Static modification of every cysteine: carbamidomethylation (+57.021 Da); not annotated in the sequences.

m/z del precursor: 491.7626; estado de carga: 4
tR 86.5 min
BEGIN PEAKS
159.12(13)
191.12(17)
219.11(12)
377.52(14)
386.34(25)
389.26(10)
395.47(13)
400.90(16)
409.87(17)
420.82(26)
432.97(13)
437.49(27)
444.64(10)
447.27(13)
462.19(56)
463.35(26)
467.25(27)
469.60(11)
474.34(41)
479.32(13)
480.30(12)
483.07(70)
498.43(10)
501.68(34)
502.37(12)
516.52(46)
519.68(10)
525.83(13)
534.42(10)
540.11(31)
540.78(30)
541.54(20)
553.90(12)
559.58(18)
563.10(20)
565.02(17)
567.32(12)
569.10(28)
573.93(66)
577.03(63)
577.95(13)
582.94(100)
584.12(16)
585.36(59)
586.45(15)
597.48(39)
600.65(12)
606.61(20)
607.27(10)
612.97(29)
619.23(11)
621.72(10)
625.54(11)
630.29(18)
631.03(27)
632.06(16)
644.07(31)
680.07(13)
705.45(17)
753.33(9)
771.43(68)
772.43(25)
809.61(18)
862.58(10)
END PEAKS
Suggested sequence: AFKN(deam)DKIDFIWSHTLK (confident)
Formula: C93H138N22O25
Monoisotopic mass: 1963.0203 Da
Precursor error: +0.5 ppm
Backbone bonds with an ion: 10 of 15
From protein: Thioredoxin reductase (trxB, P66010)
Position in protein: 189-204
Protein's organism: Staphylococcus aureus
Neutral mass: 1963.021 Da
Peaks accounted for: 159.12 -> imm. W; 191.12 -> a2+; 219.11 -> b2+; 409.87 -> b7++; 462.19 -> b4+; 467.25 -> b8++; 498.43 -> y4+; 501.68 -> y12+++; 516.52 -> y8++; 540.11 -> y13+++; 540.78 -> b9++; 567.32 -> y5-H2O+; 573.93 -> y9++; 582.94 -> y14+++; 585.36 -> y5+; 586.45 -> y5+ iso1; 597.48 -> b10++; 630.29 -> y10++; 705.45 -> b6+; 771.43 -> y6+; 772.43 -> y6+ iso1; 809.61 -> y13++

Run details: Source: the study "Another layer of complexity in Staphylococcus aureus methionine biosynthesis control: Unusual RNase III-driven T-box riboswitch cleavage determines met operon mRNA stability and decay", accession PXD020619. The sample was sourced from Staphylococcus aureus subsp. aureus str. Newman. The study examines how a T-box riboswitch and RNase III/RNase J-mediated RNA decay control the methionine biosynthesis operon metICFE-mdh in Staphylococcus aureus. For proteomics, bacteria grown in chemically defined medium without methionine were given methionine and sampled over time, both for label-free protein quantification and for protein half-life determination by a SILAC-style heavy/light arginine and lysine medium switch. Sample details: strain: Newman; material: cells; medium: chemically defined medium without methionine; treatment: methionine addition after methionine deprivation; dose: 10 mM methionine; time: 240 min after methionine addition; method: Orbitrap Elite, label-free. Enzyme used for proteolysis: trypsin. The spectra were recorded with CID fragmentation. The fragment scans are low resolution (about ±0.5 m/z).